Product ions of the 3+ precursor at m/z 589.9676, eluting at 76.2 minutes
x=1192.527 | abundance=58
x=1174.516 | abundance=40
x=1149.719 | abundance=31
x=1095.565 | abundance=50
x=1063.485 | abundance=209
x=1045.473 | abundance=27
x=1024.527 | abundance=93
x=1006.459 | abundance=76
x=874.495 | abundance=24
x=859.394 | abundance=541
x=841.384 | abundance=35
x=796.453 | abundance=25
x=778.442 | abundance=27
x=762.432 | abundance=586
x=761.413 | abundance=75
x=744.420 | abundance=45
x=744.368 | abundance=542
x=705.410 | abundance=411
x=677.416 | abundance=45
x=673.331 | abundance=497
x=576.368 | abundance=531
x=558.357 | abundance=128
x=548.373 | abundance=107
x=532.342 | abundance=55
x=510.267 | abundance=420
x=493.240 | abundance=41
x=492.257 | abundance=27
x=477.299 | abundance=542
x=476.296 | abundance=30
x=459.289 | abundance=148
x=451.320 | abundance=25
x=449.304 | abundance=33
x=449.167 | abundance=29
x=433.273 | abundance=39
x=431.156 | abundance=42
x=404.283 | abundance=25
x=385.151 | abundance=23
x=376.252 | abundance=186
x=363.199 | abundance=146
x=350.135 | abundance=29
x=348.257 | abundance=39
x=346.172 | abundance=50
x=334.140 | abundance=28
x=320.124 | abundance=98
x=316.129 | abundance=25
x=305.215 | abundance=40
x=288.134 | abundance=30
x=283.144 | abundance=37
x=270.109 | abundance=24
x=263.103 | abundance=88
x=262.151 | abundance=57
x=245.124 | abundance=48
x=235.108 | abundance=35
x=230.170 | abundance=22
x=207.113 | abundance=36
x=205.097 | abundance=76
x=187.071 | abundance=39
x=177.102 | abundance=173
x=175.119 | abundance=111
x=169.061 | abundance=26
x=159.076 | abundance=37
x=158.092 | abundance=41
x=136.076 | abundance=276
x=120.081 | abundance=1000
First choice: (+304.21)-ATVEGFDAYFTSR
Estimated confidence: very strong
Next best: none found
Elemental formula: C74[13C]7H119N17[15N]2O25; Monoisotopic mass: 1766.8800 Da; Precursor error: +0.5 ppm; Bonds covered: 12 of 12; Neutral mass: 1766.881 Da
Explained peaks: imm F (120.081), imm Y (136.076), y_1-NH3 (158.092), internal EG-CO (159.076), internal EG-H2O (169.061), y_1 (175.119), internal GF-CO (177.102), internal EG (187.071), internal GF (205.097), internal AY-CO (207.113), internal AY (235.108), y_2-NH3 (245.124), y_2 (262.151), internal FD (263.103), intact tag (305.215), internal EGF-H2O (316.129), internal GFD (320.124), internal EGF (334.140), y_3-NH3 (346.172), a_1 (348.257), internal DAY (350.135), y_3 (363.199), b_1 (376.252), internal EGFD (449.167), a_2 (449.304), b_2-H2O (459.289), b_2 (477.299), y_4-H2O (492.257), y_4-NH3 (493.240), y_4 (510.267), a_3 (548.373), b_3-H2O (558.357), b_3 (576.368), y_5 (673.331), a_4 (677.416), b_4 (705.410), y_6 (744.368), b_5-H2O (744.420), b_5 (762.432), y_7-H2O (841.384), y_7 (859.394), y_8 (1006.459), b_7 (1024.527), y_9-H2O (1045.473), y_9 (1063.485), b_8 (1095.565), y_10-H2O (1174.516), y_10 (1192.527)

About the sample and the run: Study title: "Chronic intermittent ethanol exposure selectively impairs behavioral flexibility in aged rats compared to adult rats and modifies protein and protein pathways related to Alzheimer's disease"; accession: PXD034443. Sampled organism(s): Rattus norvegicus. Recorded for this sample: material: hippocampus; time: aged (70 weeks old at start); tmt mix: ethanol gavage and water gavage rats; fraction: 1. Protein digestion was performed with trypsin. Instrument = Q Exactive HF.